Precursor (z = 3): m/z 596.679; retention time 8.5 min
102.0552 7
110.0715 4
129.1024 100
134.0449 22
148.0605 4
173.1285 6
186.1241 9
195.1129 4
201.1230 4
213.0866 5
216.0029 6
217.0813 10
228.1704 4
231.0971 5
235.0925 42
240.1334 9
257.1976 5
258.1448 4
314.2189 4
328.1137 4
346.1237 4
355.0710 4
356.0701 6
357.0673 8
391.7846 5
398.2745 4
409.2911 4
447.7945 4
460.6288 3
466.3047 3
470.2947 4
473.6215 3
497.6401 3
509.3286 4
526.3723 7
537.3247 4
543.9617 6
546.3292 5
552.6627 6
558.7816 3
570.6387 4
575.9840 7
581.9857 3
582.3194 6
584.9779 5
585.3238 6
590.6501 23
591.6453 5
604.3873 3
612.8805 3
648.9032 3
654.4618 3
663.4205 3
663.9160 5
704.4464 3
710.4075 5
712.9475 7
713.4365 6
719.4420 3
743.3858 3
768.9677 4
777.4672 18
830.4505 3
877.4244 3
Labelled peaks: y1 at 134.04, y2 at 235.09, y9 at 877.42, b2 at 186.12, b3 at 314.22, b5 at 526.37, b6 at 654.46, b7 2+ at 391.78, b13 2+ at 663.42, b14 2+ at 712.95, b15 2+ at 777.47, y2-H2O at 217.08, y3-H2O at 346.12, y11-H2O 2+ at 558.78, b4-H2O at 409.29, b8-NH3 2+ at 447.79, b12-NH3 2+ at 604.39, b14-NH3 2+ at 704.45, b15-NH3 2+ at 768.97, internal GKLV at 398.27, imm E at 102.06, b13 2+ isotope at 663.92
Best hit: KGKLVKKEGGKATVETD
How sure: very strong
Formula: C77H138N22O26
Calculated monoisotopic mass: 1787.0153 Da
Backbone bonds with an ion: 10 of 16
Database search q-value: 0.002
Stretches of unproven order: K1-G2, L4-V5, G9-T13

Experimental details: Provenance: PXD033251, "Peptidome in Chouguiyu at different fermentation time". The sample was taken from Siniperca chuatsi. The study profiles the peptidome of Chouguiyu, a traditional fermented mandarin fish, after 0, 4 and 8 days of fermentation, with three samples per time point. It aims to identify ACE inhibitory peptides, their precursor proteins, and the microbes whose proteases may form them. The analysis was done without digesting the sample with a protease. Spectra from Q Exactive HF, fragmentation method HCD.